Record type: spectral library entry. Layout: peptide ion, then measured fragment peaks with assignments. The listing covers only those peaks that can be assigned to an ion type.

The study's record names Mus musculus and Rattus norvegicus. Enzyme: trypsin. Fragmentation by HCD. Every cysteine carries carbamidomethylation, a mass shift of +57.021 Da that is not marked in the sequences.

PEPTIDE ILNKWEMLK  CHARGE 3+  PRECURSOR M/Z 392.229
104.053 4 Imm-M
129.103 100 y1-H2O
130.087 37 y1-NH3
147.113 60 y1
159.092 7 Imm-W
199.181 42 a2
227.177 5 b2
242.188 5 y2-H2O
260.197 23 y2
356.228 5 internal-LNK
409.217 6 y6-NH3²⁺
409.721 6 y6-NH3²⁺+i
417.730 9 y6²⁺
429.224 5 internal-NKW
447.172 15 internal-WEM
466.242 13 y7-NH3²⁺
474.754 18 y7²⁺
502.273 4 y4-H2O
520.279 19 y4
522.783 8 y8-NH3²⁺
531.294 7 y8²⁺
542.310 3 internal-LNKW
558.264 3 internal-NKWE
688.355 4 y5-H2O
706.361 53 y5
834.453 22 y6
948.494 9 y7
Match probability: 0.99

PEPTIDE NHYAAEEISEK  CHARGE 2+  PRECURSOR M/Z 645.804
102.056 3 Imm-E
110.072 24 Imm-H
129.103 20 y1-H2O
130.087 14 y1-NH3
136.076 9 Imm-Y
147.114 23 y1
201.087 4 internal-AE
224.115 10 a2
235.084 69 b2-NH3
252.110 100 b2
258.146 8 y2-H2O
259.093 3 internal-EE
273.134 4 internal-HY-CO
276.157 9 y2
301.131 5 internal-HY
330.130 5 internal-AEE
345.177 3 y3-H2O
363.189 29 y3
397.164 7 b3-H2O
398.148 13 b3-NH3
401.168 9 internal-AAEE
415.174 29 b3
435.191 4 internal-YAAE
469.183 5 b4-NH3
476.271 16 y4
486.209 5 b4
557.252 4 b5
564.231 4 b10-NH3²⁺
587.309 3 y5-H2O
588.782 14 y10²⁺
605.314 7 y5
637.288 15 precursor-NH3²⁺
686.289 6 b6
734.354 7 y6
798.312 4 b7-NH3
805.398 17 y7
815.338 13 b7
876.433 41 y8
928.414 4 b8
1021.485 3 y9-H2O
1039.497 47 y9
Match probability: 0.99

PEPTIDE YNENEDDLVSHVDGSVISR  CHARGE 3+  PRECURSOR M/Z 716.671
102.056 4 Imm-E
110.072 10 Imm-H
136.076 100 Imm-Y
175.120 16 y1
216.099 4 internal-NE-CO
225.099 7 internal-SH
226.082 5 internal-NE-H2O
244.094 10 internal-NE
250.119 5 a2
261.089 13 b2-NH3
262.152 4 y2
278.115 25 b2
324.167 4 internal-VSH
360.106 3 internal-EDD
375.236 5 y3
390.131 5 b3-NH3
407.158 5 b3
474.148 4 internal-NEDD
485.259 11 y9²⁺
528.778 13 y10²⁺
561.338 4 y5
618.360 24 y6
634.854 7 y12²⁺
692.369 8 y13²⁺
692.871 8 y13²⁺+i
733.386 29 y7
749.880 11 y14²⁺
805.391 3 y15-H2O²⁺
805.890 5 y15-NH3²⁺
814.404 8 y15²⁺
832.455 27 y8
862.914 4 y16-NH3²⁺
871.427 8 y16²⁺
871.925 14 y16²⁺+i
926.936 5 y17-H2O²⁺
927.434 7 y17-NH3²⁺
935.941 7 y17²⁺
969.511 16 y9
984.450 3 y18-NH3²⁺
984.953 5 y18-NH3²⁺+i
992.962 5 y18²⁺
993.471 8 y18²⁺+i
1056.547 40 y10
1155.613 10 y11
Match probability: 0.99

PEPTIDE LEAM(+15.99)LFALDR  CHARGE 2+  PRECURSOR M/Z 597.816
102.056 20 Imm-E
120.082 63 Imm-F
158.093 7 y1-NH3
175.120 83 y1
215.140 89 a2
243.135 67 b2
290.147 14 y2
314.172 23 b3
330.113 21 internal-EAM(+15.99)-H2O
332.165 15 internal-AM(+15.99)L
348.123 9 internal-EAM(+15.99)
403.235 9 y3
461.211 9 b4
474.271 51 y4
510.293 7 b5-CH4SO
621.338 100 y5
734.424 86 y6
817.461 27 y7-CH4SO
881.453 19 y7
888.496 77 y8-CH4SO
952.490 35 y8
1017.541 10 y9-CH4SO
1081.543 11 y9
Match probability: 0.99